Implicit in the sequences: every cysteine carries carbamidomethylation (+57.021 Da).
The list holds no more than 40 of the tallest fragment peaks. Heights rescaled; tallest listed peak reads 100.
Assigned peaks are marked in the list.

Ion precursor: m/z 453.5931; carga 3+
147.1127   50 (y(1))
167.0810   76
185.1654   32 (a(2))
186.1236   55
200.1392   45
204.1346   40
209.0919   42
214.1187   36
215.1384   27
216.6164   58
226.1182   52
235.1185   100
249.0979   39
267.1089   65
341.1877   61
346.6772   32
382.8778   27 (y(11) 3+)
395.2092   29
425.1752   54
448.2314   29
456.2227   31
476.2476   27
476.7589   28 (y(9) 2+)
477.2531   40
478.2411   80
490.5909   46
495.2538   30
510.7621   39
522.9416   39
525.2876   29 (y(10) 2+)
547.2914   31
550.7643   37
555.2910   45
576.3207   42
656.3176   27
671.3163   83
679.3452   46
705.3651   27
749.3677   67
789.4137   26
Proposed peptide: VLPPPPADKPAEK
Estimated confidence: probable, 90%
Share of listed intensity explained: 9%
From protein: PDZ domain-containing protein 8 (PDZD8, E1BPC2)
Location: 623-635
Precursor neutral mass: 1357.757 Da
Probable co-eluting peptide: DKPHVNVGTIGHVDHGK, charge 4, m/z 453.24; its peaks: 204.13 -> y(2) | 456.22 -> y(4) | 478.24 -> b(4) | 555.29 -> y(5) | 749.37 -> y(7)

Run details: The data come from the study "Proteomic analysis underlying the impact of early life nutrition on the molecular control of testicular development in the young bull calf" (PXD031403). The sample material stems from Bos taurus. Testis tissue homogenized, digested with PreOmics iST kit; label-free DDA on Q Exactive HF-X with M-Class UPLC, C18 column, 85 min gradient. Conditions of this sample: material: testes parenchyma. The protein sample was treated with trypsin for digestion. Fragmentation method: HCD.